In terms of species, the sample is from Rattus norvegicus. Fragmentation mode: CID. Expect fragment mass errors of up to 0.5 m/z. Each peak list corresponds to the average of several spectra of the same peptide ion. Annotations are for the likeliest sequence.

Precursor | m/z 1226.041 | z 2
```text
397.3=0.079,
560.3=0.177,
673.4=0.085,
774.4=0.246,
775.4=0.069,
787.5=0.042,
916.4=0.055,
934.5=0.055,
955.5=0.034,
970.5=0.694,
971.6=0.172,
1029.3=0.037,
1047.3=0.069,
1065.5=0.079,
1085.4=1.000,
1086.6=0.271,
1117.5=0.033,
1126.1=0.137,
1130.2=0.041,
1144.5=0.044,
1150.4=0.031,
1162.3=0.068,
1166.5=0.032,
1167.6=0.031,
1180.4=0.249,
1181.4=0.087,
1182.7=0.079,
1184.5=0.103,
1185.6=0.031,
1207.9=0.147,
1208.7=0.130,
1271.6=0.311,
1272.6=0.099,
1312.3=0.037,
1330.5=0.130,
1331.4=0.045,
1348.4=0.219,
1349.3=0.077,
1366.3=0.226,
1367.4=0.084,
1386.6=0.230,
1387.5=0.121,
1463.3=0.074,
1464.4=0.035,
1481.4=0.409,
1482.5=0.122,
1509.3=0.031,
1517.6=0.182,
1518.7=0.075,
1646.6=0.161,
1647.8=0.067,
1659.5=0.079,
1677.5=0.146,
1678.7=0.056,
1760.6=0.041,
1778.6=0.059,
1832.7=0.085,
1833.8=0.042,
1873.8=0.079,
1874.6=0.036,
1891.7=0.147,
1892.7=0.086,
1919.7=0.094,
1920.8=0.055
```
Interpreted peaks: 397.3 [y(3) +SYK], 560.3 [y(4) +Y], 673.4 [y(5) +L], 774.4 [y(6) +T], 970.5 [y(8) +PV], 1085.4 [y(9) +D], 1184.5 [y(10) +V], 1271.6 [y(11) +S], 1386.6 [y(12) +D], 1517.6 [y(13) +M], 1646.6 [y(14) +E], 1832.7 [y(16) +GE], 1919.7 [y(17) +S], 1126.1 [y(20)^2 +SED], 1182.7 [y(21)^2 +L], 934.5 [b(9)], 1065.5 [b(10) +M], 1180.4 [b(11) +D], 1366.3 [b(13) +SV], 1481.4 [b(14) +D], 1677.5 [b(16) +PV], 1778.6 [b(17) +T], 1891.7 [b(18) +L], 1166.5 [y(10)-H2O], 916.4 [b(9)-H2O], 1047.3 [b(10)-H2O], 1162.3 [b(11)-H2O], 1348.4 [b(13)-H2O], 1463.3 [b(14)-H2O], 1659.5 [b(16)-H2O], 1760.6 [b(17)-H2O], 1873.8 [b(18)-H2O], 775.4 [y(6)+i], 971.6 [y(8)+i], 1086.6 [y(9)+i], 1181.4 [b(11)+i], 1185.6 [y(10)+i], 1272.6 [y(11)+i], 1349.3 [b(13)-H2O+i], 1367.4 [b(13)+i], 1387.5 [y(12)+i], 1464.4 [b(14)-H2O+i], 1482.5 [b(14)+i], 1518.7 [y(13)+i], 1678.7 [b(16)+i], 1833.8 [y(16)+i], 1892.7 [b(18)+i], 1920.8 [y(17)+i]
Ranking:
1. SLSEDSGEEMDSVDPVTLYSYK - 99%
Chemical formula: C104H159N23O43S
Order not shown by the fragments: S3-D5, G7-E8, P15-V16, S20-K22